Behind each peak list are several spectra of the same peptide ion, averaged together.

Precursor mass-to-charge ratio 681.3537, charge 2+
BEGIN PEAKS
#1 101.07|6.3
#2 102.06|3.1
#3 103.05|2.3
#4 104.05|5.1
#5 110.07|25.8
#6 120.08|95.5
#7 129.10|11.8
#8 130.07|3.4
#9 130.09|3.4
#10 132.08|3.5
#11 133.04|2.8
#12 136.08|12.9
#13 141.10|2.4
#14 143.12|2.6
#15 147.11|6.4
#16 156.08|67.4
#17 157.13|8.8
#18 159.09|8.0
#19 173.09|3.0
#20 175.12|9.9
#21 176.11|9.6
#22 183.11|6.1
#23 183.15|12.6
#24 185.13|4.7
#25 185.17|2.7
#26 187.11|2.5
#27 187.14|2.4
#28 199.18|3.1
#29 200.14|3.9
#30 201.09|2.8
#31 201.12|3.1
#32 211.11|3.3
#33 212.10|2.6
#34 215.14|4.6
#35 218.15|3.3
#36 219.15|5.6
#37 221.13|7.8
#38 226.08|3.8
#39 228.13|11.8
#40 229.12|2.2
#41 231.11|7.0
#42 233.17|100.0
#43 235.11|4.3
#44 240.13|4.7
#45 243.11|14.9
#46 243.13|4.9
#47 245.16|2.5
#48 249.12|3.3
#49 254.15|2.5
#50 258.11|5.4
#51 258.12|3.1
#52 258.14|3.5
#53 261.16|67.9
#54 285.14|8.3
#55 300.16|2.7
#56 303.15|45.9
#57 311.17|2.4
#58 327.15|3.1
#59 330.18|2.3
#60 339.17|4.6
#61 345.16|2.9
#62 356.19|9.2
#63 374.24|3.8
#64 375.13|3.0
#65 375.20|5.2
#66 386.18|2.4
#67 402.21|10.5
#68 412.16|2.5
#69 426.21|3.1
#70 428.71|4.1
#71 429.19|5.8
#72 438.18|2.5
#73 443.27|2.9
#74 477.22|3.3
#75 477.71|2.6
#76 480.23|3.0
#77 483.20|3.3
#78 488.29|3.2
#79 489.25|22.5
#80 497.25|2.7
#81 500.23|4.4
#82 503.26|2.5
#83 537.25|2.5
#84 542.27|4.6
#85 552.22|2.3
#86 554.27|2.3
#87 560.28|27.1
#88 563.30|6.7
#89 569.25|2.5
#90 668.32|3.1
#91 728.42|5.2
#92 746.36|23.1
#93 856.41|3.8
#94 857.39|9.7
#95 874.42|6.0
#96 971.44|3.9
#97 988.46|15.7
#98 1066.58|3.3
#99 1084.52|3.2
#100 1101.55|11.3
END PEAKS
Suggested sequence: LFLNQWASVFH
P(correct): 99%
Runners-up: none
Molecular formula: C67H92N16O15
Calculated monoisotopic mass: 1360.6928 Da
Backbone bonds with an ion: 9 of 10
Ions assigned:
y1+	156.08
y2+	303.15
y3+	402.21
y4+	489.25
y5+	560.28
y6+	746.36
y7+	874.42
y8+	988.46
y9+	1101.55
b2+	261.16
b3+	374.24
b4+	488.29
y2-H2O+	285.14
y5-H2O+	542.27
y7-NH3+	857.39
y7-H2O++	428.71
y8-NH3+	971.44
y9-NH3+	1084.52
a2+	233.17
internal SV	187.11
internal LN-CO	200.14
internal LN	228.13
internal ASV-H2O	240.13
internal NQ	243.11
internal WA	258.12
internal ASV	258.14
internal WAS-H2O	327.15
internal WAS	345.16
internal LNQ	356.19
internal FLN	375.20
internal QWA	386.18
internal NQW	429.19
internal NQWA	500.23
internal FLNQ	503.26
immonium Q	101.07
immonium H	110.07
immonium F	120.08
immonium W	159.09

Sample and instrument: Organism: Escherichia coli. Dissociation method: HCD.